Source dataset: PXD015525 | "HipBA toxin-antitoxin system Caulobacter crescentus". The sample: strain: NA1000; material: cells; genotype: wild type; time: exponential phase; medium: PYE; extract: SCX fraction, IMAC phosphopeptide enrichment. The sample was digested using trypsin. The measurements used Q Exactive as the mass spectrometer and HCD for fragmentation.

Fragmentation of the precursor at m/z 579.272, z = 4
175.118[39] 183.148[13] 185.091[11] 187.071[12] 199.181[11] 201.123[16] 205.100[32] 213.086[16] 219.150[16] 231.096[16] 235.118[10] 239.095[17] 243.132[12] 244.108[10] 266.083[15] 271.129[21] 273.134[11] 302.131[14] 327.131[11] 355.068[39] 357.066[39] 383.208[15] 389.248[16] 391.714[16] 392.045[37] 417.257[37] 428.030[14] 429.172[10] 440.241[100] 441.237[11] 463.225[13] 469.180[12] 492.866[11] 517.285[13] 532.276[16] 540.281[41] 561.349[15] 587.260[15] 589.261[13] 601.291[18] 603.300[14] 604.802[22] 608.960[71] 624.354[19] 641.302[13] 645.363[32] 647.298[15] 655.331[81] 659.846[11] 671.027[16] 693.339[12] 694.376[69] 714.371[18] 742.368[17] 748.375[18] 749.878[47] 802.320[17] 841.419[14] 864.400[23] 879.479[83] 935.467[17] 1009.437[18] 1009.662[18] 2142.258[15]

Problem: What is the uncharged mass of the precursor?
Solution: Take the m/z, subtract 1.00728, multiply what remains by 4, and you get 2313.059 Da.

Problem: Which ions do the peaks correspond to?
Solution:
b2 187.07
y6-NH3++ 383.21
y6++ 391.71
y3 417.26
b4 429.17
y7++ 440.24
y4 532.28
y9++ 540.28
y10++ 604.80
y5 645.36
y11++ 655.33
y12++ 748.38
b7-NH3 802.32
y14-H2O++ 841.42
y7 879.48

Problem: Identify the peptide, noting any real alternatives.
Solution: GEQNWGFWTEAEPHLDNRK - 99%

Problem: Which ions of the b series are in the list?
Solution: b2 and b4.